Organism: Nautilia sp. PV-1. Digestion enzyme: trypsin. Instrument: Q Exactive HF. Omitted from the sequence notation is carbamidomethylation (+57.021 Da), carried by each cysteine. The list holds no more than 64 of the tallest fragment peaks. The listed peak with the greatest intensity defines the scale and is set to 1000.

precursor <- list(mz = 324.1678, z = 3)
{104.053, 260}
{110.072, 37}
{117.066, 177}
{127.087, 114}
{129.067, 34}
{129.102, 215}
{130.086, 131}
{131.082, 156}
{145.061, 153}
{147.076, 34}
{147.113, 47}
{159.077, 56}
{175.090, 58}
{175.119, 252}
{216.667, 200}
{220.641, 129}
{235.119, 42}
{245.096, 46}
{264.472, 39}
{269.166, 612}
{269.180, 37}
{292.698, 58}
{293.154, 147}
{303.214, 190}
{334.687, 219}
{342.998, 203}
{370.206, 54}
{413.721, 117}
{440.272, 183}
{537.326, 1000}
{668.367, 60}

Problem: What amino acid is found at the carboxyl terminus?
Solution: Residue: arginine (R).

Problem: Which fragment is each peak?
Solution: 175.119 -> y1 +R; 303.214 -> y2 +K; 440.272 -> y3 +H; 220.641 -> y3^2+; 537.326 -> y4 +P; 269.166 -> y4^2+; 668.367 -> y5 +M; 334.687 -> y5^2+; 370.206 -> y6^2+ +A; 413.721 -> y7^2+ +S; 145.061 -> b2 +GS; 117.066 -> a2; 131.082 -> internal SA-CO; 159.077 -> internal SA; 235.119 -> internal PH; 104.053 -> imm M; 110.072 -> imm H

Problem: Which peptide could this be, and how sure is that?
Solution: {"GSSAMPHKR": "99%"}

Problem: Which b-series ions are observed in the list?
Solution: b2.